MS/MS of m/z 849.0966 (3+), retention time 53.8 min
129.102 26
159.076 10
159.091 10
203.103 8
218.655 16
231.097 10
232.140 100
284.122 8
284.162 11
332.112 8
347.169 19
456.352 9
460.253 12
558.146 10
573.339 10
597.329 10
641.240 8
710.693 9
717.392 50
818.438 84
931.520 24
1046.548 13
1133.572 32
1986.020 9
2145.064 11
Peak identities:
y2: 232.140
y8: 818.438
y7: 717.392
y11: 1133.572
y9: 931.520
y3: 347.169
y10: 1046.548
y4: 460.253
internal PSV: 284.162
b7: 597.329
internal TG: 159.076
internal TE: 231.097
y5: 573.339
internal TE-CO: 203.103
internal ESD: 332.112
Putative peptide: GKGAPSVAGESVAATESDITGSIIDGR
Conf.: 0.90
Runners-up: none found
Modified residues: none; Chemical formula: C105H177N31O42; Bonds covered: 10 of 26; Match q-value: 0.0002; Neutral mass: 2544.268 Da

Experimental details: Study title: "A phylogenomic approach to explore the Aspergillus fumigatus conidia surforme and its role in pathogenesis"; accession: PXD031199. Conditions of this sample: material: conidial surface peptides (trypsin shaving); medium: potato dextrose agar. The enzyme used for digestion was trypsin. The mass spectrometer was Q Exactive HF.